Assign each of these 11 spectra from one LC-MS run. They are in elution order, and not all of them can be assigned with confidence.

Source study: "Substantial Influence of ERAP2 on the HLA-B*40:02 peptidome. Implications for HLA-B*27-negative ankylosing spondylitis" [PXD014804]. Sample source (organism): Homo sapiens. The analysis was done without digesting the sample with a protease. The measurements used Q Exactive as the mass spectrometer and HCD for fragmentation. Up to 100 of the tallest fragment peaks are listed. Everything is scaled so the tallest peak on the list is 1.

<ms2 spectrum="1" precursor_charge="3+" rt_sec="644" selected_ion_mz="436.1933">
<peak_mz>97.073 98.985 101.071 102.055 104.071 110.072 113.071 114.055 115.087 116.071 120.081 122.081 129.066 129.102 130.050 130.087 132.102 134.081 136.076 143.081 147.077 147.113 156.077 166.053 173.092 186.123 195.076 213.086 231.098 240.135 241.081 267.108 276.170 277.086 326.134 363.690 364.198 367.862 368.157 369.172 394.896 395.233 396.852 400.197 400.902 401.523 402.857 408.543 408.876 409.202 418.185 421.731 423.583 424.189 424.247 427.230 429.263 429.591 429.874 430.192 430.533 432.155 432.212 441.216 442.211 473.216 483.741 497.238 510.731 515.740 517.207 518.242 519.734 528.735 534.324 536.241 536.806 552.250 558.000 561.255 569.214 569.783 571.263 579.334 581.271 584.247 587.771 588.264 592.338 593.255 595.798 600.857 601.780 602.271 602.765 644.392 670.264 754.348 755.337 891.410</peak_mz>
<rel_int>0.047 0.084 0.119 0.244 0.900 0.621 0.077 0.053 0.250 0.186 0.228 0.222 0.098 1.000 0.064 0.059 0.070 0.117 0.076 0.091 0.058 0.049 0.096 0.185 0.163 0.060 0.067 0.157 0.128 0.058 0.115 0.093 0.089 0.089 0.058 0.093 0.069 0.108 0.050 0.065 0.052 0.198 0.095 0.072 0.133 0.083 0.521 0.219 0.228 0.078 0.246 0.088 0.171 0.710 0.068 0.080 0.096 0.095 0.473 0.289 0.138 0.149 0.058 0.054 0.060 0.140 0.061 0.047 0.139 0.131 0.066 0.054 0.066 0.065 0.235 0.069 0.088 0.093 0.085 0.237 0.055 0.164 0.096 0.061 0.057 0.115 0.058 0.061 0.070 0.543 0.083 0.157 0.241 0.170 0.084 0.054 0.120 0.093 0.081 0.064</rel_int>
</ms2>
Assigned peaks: no ion series assigned
Candidate peptides: no peptide assigned

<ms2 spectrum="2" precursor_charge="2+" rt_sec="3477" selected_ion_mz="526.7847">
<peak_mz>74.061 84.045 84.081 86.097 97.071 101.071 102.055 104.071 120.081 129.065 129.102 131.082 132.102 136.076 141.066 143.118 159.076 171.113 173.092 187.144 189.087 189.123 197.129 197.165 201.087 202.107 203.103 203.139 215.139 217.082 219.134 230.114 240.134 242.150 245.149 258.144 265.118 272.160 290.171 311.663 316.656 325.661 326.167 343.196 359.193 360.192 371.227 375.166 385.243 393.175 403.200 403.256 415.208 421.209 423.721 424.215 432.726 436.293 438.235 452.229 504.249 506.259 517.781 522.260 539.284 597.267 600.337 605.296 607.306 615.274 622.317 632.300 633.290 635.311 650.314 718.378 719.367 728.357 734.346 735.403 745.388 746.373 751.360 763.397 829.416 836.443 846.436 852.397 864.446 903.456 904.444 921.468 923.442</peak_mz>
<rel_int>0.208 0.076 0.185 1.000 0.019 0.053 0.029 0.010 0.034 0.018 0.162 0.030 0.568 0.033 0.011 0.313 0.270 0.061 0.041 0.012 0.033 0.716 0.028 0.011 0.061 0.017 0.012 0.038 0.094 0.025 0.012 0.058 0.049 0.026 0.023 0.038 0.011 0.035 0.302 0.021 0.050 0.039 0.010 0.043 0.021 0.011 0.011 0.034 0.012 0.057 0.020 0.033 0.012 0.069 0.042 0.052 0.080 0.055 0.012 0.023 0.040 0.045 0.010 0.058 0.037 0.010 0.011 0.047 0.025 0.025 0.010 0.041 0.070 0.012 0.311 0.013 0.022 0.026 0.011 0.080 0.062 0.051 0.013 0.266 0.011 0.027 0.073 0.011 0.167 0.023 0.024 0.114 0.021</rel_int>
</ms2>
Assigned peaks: y1 (132.102) | y2 (189.123) | y3 (290.171) | y4 (403.256) | b6 (650.314) | b7 (763.397) | b8 (864.446) | b9 (921.468) | y2-H2O (171.113) | y3-H2O (272.160) | y4-H2O (385.243) | b6-H2O (632.300) | b6-NH3 (633.290) | b7-H2O (745.388) | b7-NH3 (746.373) | b8-H2O (846.436) | b9-H2O (903.456) | b9-NH3 (904.444) | a1 (101.071) | a6 (622.317) | a7 (735.403) | precursor-H2O++ (517.781) | internal TG-CO (131.082) | internal TG-H2O (141.066) | internal TG (159.076) | internal AT (173.092) | internal TL-CO (187.144) | internal TL-H2O (197.129) | internal TT (203.103) | internal TL (215.139) | internal ATTF (421.209) | immonium T (74.061) | immonium Q-NH3 (84.045) | immonium L/I (86.097) | immonium F (120.081)
Candidate peptides:
- QATTFTLTGL - 90%
Mods: none
Explained intensity: 69%
Stretches of unproven order: Q1-T6

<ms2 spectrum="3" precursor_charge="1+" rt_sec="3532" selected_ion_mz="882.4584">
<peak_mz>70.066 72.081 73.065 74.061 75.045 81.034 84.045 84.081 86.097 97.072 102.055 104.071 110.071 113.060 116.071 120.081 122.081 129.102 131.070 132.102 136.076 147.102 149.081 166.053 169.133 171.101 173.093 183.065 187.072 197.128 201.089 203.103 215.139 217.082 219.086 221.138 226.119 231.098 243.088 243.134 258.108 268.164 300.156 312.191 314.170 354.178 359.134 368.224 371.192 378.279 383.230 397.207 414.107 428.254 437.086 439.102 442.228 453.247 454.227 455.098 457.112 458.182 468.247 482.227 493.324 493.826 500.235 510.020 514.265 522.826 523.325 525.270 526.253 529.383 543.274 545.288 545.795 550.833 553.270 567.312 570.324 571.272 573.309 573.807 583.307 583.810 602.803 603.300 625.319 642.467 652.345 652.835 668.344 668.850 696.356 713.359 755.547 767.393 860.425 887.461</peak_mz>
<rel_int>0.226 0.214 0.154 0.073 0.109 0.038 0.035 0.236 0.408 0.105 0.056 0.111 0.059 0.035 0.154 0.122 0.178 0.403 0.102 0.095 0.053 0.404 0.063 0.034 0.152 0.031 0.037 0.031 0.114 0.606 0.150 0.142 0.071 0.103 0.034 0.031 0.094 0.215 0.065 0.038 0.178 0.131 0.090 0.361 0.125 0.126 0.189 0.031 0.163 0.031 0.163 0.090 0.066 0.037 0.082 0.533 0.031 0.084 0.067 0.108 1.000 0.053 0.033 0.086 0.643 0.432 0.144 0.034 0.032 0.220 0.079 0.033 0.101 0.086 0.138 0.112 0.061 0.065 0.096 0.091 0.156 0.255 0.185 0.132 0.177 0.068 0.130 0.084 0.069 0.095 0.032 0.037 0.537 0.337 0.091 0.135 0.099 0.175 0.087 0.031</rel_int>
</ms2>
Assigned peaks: y1 (116.071) | y2 (215.139) | y3 (312.191) | y4 (383.230) | b2 (201.089) | b3 (314.170) | b4 (371.192) | b5 (500.235) | b6 (571.272) | b8 (767.393) | y2-H2O (197.128) | b5-H2O (482.227) | a2 (173.093) | a6 (543.274) | immonium P (70.066) | immonium V (72.081) | immonium E-H2O (84.045) | immonium L/I (86.097) | immonium E (102.055)
Candidate peptides:
- AELGEAPVP - 95%
Mods: none
Explained intensity: 25%
From protein: Splicing factor 1 (SF1, Q15637)
Stretches of unproven order: A1-E2

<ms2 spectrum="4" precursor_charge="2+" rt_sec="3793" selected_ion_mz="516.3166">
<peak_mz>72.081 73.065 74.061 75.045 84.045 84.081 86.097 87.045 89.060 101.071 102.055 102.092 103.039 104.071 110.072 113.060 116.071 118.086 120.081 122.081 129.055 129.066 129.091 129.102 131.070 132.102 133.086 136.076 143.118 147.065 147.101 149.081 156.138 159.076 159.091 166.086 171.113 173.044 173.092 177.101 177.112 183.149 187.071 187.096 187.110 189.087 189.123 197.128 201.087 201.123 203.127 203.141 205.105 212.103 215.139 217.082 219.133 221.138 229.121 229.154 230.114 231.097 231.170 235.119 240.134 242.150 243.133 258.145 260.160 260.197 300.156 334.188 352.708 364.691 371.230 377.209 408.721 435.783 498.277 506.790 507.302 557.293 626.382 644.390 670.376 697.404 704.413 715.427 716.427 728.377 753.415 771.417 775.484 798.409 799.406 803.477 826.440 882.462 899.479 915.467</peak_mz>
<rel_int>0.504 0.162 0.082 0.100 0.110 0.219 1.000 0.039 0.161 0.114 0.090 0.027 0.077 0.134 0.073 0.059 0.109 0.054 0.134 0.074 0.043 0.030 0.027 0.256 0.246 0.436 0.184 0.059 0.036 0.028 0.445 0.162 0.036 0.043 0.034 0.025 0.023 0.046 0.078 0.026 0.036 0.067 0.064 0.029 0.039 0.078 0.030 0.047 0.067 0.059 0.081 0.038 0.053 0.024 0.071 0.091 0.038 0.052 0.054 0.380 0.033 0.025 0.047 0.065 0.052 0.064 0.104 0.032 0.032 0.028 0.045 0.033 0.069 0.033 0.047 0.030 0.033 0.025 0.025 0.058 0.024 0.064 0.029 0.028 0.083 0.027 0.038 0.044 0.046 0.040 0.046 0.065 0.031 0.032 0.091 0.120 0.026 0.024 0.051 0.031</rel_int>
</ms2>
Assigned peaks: no ion series assigned
Candidate peptides: unknown

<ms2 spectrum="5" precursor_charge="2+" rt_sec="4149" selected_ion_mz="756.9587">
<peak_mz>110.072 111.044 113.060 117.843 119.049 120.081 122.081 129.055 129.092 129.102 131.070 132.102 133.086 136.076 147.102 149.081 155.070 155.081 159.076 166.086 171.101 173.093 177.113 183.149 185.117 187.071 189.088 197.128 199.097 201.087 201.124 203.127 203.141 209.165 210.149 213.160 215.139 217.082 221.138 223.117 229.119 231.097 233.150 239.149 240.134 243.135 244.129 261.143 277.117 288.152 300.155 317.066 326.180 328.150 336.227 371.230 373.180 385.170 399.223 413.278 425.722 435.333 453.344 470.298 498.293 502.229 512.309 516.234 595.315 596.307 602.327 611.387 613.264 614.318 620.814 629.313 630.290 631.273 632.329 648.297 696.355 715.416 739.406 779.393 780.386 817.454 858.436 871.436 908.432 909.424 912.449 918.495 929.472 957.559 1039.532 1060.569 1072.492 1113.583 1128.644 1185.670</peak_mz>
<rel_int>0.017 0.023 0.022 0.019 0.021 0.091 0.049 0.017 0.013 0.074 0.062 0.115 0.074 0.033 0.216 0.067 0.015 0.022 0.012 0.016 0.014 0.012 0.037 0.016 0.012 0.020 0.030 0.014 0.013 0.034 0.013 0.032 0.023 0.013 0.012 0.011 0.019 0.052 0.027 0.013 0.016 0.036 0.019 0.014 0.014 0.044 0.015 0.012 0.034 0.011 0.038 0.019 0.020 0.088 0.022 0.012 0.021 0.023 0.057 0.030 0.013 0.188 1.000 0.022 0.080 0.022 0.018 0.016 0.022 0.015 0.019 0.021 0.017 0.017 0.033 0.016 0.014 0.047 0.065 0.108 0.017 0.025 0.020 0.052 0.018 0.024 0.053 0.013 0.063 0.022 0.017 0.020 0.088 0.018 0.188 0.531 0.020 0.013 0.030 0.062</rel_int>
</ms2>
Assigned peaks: no ion series assigned
Candidate peptides: not identified

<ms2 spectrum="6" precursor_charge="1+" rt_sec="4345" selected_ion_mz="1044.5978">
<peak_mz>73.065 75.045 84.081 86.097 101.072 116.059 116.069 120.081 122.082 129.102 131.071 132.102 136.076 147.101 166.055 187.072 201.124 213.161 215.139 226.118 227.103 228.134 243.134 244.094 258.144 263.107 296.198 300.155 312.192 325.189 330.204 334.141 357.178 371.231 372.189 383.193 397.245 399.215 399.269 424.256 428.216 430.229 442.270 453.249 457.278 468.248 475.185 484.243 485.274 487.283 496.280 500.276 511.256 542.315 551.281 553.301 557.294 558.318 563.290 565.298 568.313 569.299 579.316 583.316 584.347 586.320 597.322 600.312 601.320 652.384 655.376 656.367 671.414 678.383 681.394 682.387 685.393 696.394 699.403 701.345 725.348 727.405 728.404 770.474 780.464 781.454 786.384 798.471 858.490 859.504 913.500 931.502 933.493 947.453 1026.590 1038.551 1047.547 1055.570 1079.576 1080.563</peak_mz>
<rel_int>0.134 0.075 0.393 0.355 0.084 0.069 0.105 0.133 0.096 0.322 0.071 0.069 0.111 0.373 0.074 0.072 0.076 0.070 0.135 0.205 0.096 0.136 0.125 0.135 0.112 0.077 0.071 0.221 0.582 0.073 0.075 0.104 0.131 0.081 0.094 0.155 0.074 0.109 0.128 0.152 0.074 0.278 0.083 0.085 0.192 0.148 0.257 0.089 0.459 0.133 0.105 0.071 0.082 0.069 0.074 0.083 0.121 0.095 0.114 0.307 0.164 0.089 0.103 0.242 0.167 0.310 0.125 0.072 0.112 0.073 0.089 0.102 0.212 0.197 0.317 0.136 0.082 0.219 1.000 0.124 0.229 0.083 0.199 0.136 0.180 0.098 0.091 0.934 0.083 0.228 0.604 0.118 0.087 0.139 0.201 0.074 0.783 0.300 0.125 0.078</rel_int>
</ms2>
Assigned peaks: y1 (132.102) | b2 (258.144) | b3 (372.189) | b4 (485.274) | b5 (586.320) | b6 (699.403) | b7 (798.471) | b8 (913.500) | y5-H2O (542.315) | b4-NH3 (468.248) | b5-H2O (568.313) | b5-NH3 (569.299) | b6-H2O (681.394) | b7-H2O (780.464) | b7-NH3 (781.454) | a4 (457.278) | a7 (770.474) | precursor-H2O (1026.590) | internal ENI (357.178) | internal NITI (442.270) | immonium K-NH3 (84.081) | immonium L/I (86.097)
Candidate peptides:
- KENITIVDI - 95%
Mods: none
Explained intensity: 35%
From protein: Transmembrane protein 126A (TMEM126A, Q9H061)
Stretches of unproven order: K1-E2

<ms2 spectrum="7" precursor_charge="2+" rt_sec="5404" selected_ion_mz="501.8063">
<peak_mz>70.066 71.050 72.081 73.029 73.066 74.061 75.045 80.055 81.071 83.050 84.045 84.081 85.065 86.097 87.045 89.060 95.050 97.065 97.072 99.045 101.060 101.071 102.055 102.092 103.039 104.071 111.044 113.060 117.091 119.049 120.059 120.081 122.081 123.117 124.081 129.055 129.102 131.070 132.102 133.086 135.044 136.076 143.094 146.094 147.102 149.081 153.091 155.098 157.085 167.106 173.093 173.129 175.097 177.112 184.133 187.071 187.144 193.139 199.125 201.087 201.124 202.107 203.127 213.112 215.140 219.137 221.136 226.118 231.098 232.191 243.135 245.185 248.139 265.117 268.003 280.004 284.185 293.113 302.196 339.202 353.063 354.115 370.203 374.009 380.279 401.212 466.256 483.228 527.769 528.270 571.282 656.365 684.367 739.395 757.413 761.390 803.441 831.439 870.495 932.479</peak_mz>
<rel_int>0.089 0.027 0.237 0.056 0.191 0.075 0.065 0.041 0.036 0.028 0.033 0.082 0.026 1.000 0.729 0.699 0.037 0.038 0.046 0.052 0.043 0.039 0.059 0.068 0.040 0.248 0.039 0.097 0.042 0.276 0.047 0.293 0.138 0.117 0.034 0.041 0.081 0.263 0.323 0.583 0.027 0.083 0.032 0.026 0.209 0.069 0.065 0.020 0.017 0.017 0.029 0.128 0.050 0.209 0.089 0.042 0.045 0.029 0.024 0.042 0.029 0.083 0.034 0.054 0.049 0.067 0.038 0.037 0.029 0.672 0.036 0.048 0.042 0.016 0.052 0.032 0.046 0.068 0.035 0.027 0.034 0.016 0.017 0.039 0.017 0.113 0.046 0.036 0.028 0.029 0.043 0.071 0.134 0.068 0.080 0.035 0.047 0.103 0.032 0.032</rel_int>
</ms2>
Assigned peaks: no ion series assigned
Candidate peptides: no reliable match

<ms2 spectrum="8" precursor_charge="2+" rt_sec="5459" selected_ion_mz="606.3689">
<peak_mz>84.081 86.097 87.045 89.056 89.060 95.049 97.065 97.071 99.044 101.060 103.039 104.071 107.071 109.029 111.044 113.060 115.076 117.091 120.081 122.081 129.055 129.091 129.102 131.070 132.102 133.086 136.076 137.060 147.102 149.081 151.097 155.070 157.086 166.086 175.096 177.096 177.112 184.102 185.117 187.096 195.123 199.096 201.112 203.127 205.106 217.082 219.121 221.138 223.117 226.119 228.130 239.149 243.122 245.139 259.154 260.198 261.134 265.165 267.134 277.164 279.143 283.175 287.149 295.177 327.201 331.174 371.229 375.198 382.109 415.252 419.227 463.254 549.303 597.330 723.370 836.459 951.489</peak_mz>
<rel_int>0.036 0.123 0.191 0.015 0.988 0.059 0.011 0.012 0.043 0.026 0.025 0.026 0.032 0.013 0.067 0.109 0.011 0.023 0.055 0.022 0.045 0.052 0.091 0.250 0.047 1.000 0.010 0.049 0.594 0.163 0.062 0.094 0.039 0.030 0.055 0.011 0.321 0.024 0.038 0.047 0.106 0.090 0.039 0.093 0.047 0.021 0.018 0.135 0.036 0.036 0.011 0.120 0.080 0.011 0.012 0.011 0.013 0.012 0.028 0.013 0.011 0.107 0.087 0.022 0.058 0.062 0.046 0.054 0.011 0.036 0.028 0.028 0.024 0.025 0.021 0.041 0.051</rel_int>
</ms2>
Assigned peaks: no ion series assigned
Candidate peptides: not identified

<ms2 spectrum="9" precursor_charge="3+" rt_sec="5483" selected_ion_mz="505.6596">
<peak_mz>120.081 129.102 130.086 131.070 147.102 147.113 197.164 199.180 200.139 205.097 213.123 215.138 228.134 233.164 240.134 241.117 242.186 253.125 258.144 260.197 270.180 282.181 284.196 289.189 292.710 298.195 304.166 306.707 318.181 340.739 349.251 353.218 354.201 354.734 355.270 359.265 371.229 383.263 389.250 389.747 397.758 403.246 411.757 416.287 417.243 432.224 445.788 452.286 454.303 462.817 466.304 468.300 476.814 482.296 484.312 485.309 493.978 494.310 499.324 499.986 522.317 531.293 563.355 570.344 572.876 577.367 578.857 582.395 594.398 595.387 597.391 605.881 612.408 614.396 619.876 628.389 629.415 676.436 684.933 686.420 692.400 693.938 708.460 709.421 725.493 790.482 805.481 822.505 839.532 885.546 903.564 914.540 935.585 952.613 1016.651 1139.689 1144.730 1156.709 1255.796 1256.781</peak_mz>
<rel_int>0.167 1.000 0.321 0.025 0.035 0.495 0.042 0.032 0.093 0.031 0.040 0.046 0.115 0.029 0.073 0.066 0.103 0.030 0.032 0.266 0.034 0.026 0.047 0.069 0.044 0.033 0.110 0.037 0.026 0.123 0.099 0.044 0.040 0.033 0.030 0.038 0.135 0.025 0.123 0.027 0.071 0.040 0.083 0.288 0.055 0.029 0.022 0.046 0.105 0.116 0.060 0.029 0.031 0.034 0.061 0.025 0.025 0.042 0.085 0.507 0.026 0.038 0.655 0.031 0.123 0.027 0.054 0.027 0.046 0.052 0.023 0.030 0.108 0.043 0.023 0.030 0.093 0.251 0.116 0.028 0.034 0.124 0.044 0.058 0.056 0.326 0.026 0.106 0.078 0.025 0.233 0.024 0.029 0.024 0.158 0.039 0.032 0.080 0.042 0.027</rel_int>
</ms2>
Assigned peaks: no ion series assigned
Candidate peptides: unidentified

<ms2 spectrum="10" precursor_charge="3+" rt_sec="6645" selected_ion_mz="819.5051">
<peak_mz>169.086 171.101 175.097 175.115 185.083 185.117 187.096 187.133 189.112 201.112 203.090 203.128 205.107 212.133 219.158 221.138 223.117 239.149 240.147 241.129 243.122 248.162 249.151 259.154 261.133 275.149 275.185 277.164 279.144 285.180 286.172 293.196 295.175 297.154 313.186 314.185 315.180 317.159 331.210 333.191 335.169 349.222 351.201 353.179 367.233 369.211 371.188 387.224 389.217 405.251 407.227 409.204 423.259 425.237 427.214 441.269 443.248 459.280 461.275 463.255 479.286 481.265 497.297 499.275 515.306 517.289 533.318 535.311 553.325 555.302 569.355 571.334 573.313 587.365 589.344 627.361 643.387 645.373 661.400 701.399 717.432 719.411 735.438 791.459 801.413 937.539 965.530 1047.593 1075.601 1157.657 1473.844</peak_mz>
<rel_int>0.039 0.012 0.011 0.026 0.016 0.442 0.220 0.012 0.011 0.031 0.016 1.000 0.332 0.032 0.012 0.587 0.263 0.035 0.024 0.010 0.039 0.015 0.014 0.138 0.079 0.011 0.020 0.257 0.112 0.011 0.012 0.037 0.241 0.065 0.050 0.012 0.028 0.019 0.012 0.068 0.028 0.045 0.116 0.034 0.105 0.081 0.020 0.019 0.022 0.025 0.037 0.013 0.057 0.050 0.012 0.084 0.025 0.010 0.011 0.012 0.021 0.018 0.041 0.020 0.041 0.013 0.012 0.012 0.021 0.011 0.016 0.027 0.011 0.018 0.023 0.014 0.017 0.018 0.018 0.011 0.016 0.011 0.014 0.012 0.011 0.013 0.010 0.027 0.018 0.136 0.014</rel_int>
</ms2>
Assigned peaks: no ion series assigned
Candidate peptides: no reliable match

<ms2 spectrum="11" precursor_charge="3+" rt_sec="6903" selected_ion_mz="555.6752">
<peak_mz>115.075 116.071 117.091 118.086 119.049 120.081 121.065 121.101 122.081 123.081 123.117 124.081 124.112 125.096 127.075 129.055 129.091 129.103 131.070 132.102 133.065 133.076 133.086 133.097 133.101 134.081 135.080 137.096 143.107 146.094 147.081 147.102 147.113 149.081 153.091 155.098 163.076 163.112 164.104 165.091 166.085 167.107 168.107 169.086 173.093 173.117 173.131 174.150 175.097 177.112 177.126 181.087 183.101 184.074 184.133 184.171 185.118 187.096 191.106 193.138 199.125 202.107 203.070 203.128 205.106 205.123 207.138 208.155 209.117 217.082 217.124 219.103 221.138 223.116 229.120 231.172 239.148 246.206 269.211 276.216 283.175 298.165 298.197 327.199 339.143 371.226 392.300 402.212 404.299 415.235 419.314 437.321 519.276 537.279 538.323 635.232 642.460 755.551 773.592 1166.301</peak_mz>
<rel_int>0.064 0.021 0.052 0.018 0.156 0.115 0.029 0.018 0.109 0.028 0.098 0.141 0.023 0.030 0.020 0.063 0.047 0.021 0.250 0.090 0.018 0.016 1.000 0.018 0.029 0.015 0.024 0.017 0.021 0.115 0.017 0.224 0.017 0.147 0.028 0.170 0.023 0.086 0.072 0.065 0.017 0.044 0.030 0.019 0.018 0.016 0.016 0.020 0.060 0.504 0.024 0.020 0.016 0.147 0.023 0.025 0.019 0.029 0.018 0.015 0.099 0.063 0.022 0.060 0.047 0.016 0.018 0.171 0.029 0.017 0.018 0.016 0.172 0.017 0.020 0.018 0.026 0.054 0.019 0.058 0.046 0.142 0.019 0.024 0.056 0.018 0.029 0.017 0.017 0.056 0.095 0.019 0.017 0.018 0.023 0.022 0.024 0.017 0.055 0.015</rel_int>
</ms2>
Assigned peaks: no ion series assigned
Candidate peptides: none found